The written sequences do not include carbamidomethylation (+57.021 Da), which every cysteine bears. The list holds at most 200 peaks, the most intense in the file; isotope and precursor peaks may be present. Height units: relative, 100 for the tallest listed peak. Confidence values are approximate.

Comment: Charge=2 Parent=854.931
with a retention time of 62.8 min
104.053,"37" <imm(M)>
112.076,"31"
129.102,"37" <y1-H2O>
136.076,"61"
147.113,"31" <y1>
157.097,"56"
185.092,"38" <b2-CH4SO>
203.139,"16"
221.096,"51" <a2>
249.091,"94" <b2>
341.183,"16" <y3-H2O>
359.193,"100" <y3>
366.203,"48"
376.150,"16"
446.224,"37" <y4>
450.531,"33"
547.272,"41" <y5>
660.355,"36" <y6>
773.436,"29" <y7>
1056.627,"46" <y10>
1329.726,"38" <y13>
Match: M[Oxidation]TMDSAGLLLLTSPDK
Confidence: high, 95%
Runners-up: MTM[Oxidation]DSAGLLLLTSPDK (very low, 5%)
The site of the modification is ambiguous.
Modifications: oxidation on M1
Calculated mass: 1707.8423 Da
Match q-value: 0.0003
Measured neutral mass: 1707.847 Da

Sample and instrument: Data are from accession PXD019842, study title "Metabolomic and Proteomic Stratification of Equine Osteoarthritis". The sample was obtained from Equus caballus. Sample details: material: synovial fluid; extract: ProteoMiner depleted. The digest was prepared with trypsin. The instrument in this experiment was Q Exactive.